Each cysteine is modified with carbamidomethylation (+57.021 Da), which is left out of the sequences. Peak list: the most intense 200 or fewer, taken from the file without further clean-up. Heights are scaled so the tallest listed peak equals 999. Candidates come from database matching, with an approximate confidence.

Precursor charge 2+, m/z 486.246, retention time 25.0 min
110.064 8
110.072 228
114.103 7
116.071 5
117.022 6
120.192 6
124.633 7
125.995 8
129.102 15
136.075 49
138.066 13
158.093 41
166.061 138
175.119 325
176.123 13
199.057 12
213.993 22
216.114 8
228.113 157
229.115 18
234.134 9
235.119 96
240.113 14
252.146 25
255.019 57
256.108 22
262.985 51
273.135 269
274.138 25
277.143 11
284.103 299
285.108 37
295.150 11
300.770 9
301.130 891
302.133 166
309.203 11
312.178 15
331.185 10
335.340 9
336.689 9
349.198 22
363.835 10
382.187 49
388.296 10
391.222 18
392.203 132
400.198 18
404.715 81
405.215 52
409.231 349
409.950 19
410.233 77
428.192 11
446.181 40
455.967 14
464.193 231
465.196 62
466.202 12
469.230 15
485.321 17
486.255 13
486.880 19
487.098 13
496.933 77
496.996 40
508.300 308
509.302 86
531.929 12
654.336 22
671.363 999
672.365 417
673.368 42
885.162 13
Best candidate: YHYVPHR, 0.99
Modified residues: none
Calculated monoisotopic mass: 970.4773 Da
Share of listed intensity explained: 79%
Cleavages seen: 6 of 6
Source protein: Matrix extracellular phosphoglycoprotein (MEPE, Q9NQ76)
Residues: 469-475
Species: Homo sapiens
Observed mass: 970.477 Da
Order taken from the database: none
Ions assigned: 110.072 H immonium, 136.075 Y immonium, 158.093 y1-NH3, 175.119 y1, 176.123 y1 13C, 235.119 int(PH), 273.135 a2, 274.138 a2 13C, 295.150 y2-NH3, 301.130 b2, 302.133 b2 13C, 312.178 y2, 391.222 y3-H2O, 392.203 y3-NH3, 400.198 int(HYV), 404.715 y6 2+, 405.215 y6 2+ 13C, 409.231 y3, 410.233 y3 13C, 446.181 b3-H2O, 464.193 b3, 465.196 b3 13C, 466.202 b3 13C2, 508.300 y4, 509.302 y4 13C, 654.336 y5-NH3, 671.363 y5, 672.365 y5 13C, 673.368 y5 13C2

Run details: The sample was obtained from Homo sapiens. Digestion protease: trypsin. MS2 fragmentation method: HCD.